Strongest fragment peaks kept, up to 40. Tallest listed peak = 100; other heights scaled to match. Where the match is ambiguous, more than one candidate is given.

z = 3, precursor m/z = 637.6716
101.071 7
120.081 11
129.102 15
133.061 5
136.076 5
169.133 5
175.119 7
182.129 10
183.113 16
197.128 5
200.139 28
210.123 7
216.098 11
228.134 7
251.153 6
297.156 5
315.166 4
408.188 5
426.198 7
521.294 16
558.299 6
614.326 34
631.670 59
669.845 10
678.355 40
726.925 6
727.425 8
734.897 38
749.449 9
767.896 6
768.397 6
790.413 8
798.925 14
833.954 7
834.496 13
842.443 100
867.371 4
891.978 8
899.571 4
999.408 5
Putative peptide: QVSQLQGEVREVASQPR 99%
Modifications: none | Elemental formula: C79H135N27O28 | Theoretical neutral mass: 1909.9970 Da | Precursor error: -2.1 ppm | Explained intensity: 74% | Cleavages seen: 9 of 16 | Source protein: Uncharacterized protein (Amuc_1426, B2UKX5) | Position in protein: 213-229 | Observed mass: 1909.993 Da
Identified fragments: 175.119 is y1, 558.299 is y5, 521.294 is y9 2+, 614.326 is y11 2+, 678.355 is y12 2+, 734.897 is y13 2+, 798.925 is y14 2+, 842.443 is y15 2+, 891.978 is y16 2+, 228.134 is b2, 315.166 is b3, 768.397 is y7-H2O, 669.845 is y12-NH3 2+, 790.413 is y14-NH3 2+, 210.123 is b2-H2O, 297.156 is b3-H2O, 426.198 is b4-NH3, 101.071 is a1, 200.139 is a2, 631.670 is p-H2O 3+, 216.098 is int SQ

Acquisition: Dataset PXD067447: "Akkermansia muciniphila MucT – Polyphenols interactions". Sample origin: Akkermansia muciniphila ATCC BAA-835. The enzyme used for digestion was trypsin. Recorded with HCD fragmentation (instrument: Orbitrap Exploris 480).